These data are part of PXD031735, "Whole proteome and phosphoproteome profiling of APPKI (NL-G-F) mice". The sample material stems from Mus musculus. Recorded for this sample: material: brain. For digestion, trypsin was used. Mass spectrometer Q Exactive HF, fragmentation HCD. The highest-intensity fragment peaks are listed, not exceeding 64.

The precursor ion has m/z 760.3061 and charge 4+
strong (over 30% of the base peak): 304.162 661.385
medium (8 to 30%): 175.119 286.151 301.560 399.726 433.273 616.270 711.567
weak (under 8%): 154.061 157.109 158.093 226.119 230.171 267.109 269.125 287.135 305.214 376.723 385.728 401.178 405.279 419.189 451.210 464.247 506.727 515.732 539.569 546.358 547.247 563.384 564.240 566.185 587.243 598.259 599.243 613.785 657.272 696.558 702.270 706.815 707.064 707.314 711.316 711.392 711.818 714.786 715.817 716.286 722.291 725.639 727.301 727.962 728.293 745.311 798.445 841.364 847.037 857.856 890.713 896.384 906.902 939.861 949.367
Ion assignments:
  304.162 y2+
  661.385 b3+
  175.119 y1+
  433.273 b1+
  616.270 y5-H3PO4+
  286.151 y2-H2O+
  399.726 b4++
  546.358 b2+
  267.109 int(HE)
  515.732 y8-H3PO4++
  707.314 b10-H3PO4++ M+1
  287.135 y2-NH3+
  706.815 b10-H3PO4++
  451.210 y7-H3PO4++
  157.109 y1-H2O+
  305.214 whole tag
  464.247 b5++
  401.178 y3-H2O+
  547.247 y4+
  715.817 y11-H3PO4++
  158.093 y1-NH3+
  906.902 b13-H3PO4++
  798.445 b4+
  613.785 b8-H3PO4++
  405.279 a1+
  419.189 y3+
ID: (+304.21)-QLDHES(+79.97)DDADREDEERS(+79.97)QDER (near certain)
Modified residues: a TMTpro tag on the N-terminus, phosphorylation on S6 and phosphorylation on S17 | Molecular formula: C106[13C]7H179N35[15N]2O57P2 | Calculated mass: 3037.1896 Da | Backbone bonds with an ion: 9 of 20 | Taxon: Mus musculus | Observed mass: 3037.195 Da | Order not shown by the fragments: S6-S17